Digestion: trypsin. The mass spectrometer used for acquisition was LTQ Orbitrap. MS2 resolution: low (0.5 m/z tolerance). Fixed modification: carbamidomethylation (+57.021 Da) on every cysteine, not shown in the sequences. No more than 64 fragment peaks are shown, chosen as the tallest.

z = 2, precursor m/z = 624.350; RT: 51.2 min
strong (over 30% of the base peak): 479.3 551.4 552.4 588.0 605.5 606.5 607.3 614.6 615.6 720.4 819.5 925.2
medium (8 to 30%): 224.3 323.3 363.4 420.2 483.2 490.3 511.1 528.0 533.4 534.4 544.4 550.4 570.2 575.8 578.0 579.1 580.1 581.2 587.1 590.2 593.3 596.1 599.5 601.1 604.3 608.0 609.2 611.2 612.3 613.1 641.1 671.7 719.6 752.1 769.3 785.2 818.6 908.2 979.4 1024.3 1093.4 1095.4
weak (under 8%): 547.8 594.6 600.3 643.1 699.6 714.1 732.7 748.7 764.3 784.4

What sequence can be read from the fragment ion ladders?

Since the precursor at m/z 624.350 has charge 2+, its neutral mass is 1246.685 Da.

y ions: C-terminus first, starting mass water plus a proton (19.018):
y 224.3: +205.3 = a gap that this step does not resolve
y 323.3: +99.0 = V
y 479.3: +156.0 = a gap that could be R, or G + V
y 607.3: +128.0 = K/Q
y 720.4: +113.1 = L/I
y 819.5: +99.1 = V
y 979.4: +159.9 = C(+57.02)
y 1093.4: +114.0 = N
What is left from the last y ion to MH+: 154.3 = a gap that could be G + P

b ions: N-terminus first, starting mass one proton (1.007):
b 528.0: +527.0 = a gap that this step does not resolve
b 641.1: +113.1 = L/I
b 769.3: +128.2 = K/Q
b 1095.4: +326.1 = tentatively Y + Y
Final b -> MH+ less water: 134.3 = a gap that this step does not resolve

Across the two ladders, b 1095.4 to the complement of y 224.3: 71.0 = A

Result: <gap 154.3>NCVL(K/Q)<gap 156.0>VA<gap 134.3>, incomplete where a mass is shown. Any L could be I.

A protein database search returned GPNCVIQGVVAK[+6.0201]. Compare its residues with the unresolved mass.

GP accounts for the 154.3 gap (calc. 154.074).
GV accounts for the 156.0 gap (calc. 156.090).
K[+6.0201] accounts for the 134.3 gap (calc. 134.115).
The peptide's calculated mass is 1246.680 Da.

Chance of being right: 0.99
Ions assigned: 224.3 [y2], 323.3 [y3], 479.3 [y5], 490.3 [y9(2+)], 511.1 [b5-NH3], 528.0 [b5], 596.1 [y11(2+)], 607.3 [y6], 641.1 [b6], 720.4 [y7], 769.3 [b7], 819.5 [y8], 979.4 [y9], 1093.4 [y10], 1095.4 [b11]